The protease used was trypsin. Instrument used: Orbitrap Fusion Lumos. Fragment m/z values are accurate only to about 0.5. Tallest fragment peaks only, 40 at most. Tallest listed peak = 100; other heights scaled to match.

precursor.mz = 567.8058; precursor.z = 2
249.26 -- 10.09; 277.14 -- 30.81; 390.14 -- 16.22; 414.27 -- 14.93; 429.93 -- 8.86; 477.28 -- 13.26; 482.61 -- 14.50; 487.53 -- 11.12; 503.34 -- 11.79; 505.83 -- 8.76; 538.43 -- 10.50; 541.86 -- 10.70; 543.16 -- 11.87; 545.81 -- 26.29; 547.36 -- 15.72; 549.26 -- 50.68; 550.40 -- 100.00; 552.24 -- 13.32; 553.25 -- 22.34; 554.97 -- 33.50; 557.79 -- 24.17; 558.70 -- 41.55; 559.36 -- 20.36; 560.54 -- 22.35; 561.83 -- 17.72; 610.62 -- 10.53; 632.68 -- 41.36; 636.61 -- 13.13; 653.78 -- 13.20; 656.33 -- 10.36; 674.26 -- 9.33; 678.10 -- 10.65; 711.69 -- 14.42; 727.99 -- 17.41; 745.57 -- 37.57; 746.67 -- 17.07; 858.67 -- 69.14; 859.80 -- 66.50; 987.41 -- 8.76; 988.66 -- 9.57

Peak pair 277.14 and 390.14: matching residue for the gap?
The two peaks differ by 113.00; this matches leucine or isoleucine (L/I), residue mass 113.08.

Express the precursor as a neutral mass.
With 1.00728 as the proton mass, (m/z − 1.00728) × 2 = 1133.597 Da.

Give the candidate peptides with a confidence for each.
FEILDQELK (prob. 99%)

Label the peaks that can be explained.
y5 632.68, y6 745.57, y7 858.67, y7++ 429.93, b2 277.14, b3 390.14, b4 503.34, b8 988.66, a2 249.26, precursor-H2O++ 558.70, y6 iso1 746.67

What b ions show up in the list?
b2, b3, b4 and b8.

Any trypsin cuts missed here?
Count: 0.

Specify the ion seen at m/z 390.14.
That's b3 at m/z 390.14, in other words the first 3 residues (FEI), charge 1+.

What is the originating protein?
Beta-galactosidase (SELMODRAFT_421090, D8SE41), residues 517 to 525.